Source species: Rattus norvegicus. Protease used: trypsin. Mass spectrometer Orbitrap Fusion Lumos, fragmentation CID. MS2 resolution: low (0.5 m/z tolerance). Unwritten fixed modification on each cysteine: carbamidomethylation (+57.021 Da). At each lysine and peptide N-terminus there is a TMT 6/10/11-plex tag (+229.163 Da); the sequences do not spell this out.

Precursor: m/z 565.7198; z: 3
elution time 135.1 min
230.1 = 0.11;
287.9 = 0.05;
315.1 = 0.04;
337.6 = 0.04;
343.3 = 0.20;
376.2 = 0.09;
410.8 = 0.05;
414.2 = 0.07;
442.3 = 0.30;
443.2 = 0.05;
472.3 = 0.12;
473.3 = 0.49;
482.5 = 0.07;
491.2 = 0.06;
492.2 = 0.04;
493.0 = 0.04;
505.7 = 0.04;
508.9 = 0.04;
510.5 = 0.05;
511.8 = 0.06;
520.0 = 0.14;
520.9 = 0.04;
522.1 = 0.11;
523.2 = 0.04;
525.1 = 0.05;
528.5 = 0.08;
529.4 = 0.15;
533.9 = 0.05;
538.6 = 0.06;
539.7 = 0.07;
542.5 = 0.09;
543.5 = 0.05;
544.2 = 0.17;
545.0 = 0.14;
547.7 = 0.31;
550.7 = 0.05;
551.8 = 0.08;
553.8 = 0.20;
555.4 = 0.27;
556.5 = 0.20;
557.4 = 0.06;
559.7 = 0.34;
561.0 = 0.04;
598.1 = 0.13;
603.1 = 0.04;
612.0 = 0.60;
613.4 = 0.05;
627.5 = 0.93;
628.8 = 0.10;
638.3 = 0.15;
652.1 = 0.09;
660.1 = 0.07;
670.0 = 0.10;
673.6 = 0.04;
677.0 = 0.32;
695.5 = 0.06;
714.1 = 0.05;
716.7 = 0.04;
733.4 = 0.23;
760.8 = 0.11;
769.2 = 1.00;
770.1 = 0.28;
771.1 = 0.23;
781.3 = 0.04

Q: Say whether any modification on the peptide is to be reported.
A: None.

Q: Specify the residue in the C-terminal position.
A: Lysine, K.

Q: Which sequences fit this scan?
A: LVPVNKIPK
How sure: near certain
Could also be: none

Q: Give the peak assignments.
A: 627.5 -> y7^2; 612.0 -> b7^2; 473.3 -> y2; 559.7 -> prec-H2O^3; 677.0 -> y8^2; 442.3 -> b2; 555.4 -> b6^2; 343.3 -> b1; 529.4 -> y5^2; 638.3 -> b4; 472.3 -> y4^2; 376.2 -> y1; 414.2 -> a2; 443.2 -> b2 isotope

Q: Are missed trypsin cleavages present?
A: Missed cleavage count: 1; located after K6.